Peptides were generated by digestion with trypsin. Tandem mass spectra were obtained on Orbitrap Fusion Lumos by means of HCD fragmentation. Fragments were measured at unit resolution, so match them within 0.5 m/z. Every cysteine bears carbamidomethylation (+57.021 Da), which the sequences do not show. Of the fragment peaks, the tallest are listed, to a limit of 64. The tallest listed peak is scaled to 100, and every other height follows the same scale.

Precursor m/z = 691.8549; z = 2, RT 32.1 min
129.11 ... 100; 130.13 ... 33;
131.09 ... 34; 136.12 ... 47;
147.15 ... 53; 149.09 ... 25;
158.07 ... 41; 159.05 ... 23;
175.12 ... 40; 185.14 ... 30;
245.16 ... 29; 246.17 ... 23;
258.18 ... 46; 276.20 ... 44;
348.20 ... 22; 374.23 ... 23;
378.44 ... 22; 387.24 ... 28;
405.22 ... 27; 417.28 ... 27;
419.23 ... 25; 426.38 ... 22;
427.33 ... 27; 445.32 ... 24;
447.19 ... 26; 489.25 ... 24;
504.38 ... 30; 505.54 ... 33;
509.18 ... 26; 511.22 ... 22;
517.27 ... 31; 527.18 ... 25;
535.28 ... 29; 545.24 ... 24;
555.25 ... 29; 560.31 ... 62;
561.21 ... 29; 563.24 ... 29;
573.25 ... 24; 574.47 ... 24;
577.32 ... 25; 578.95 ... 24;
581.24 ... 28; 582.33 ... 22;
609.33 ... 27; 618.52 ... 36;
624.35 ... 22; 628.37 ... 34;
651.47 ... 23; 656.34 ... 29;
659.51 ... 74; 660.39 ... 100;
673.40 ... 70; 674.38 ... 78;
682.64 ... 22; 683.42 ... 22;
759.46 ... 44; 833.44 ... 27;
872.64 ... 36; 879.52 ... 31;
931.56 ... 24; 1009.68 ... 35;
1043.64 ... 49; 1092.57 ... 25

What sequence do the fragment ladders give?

Converting the precursor at m/z 691.8549 (2+) to neutral mass gives 1381.695 Da.

With water plus a proton (19.018) as the starting point, the y ladder from the C-terminus reads:
y1 147.15: +128.13 = K/Q
y2 276.20: +129.05 = E
y3 405.22: +129.02 = E
y4 504.38: +99.16 = V
y 660.39: +156.01 = a gap that may be R, or G + V (this step gives no order)
y 759.46: +99.07 = V
y 872.64: +113.18 = L/I
y 1009.68: +137.04 = H
What remains between the final y ion and the whole peptide (MH+)? 373.02 = residues left unassigned

b-ion ladder, read starting at the N-terminus, from a single proton (1.007):
b2 245.16: +244.15 = a gap that may be D + E, or F + P, or L/I + M, or M(+15.99) + P (this step gives no order)
b3 374.23: +129.07 = E
b4 511.22: +136.99 = H
b5 624.35: +113.13 = L/I
b 879.52: +255.17 = a gap that may be R + V (this step gives no order)

The steps fix [gap 244.15]EHLV[gap 156.01]VEE(K/Q), where a mass stands for residues that they leave open. Any L could be I.

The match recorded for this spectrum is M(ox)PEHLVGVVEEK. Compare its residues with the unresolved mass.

The gap of 244.15 is M(ox)P, calculated 244.088.
The gap of 156.01 is GV, calculated 156.090.
The whole peptide comes to 1381.691 Da, against 1381.695 measured.

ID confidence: high
Matched peaks: y1 147.15 | y2 276.20 | y3 405.22 | y4 504.38 | y6 660.39 | y7 759.46 | y8 872.64 | y9 1009.68 | y9(2+) 505.54 | y11(2+) 618.52 | b2 245.16 | b3 374.23 | b4 511.22 | b5 624.35 | b8 879.52 | y1-H2O 129.11 | y3-H2O 387.24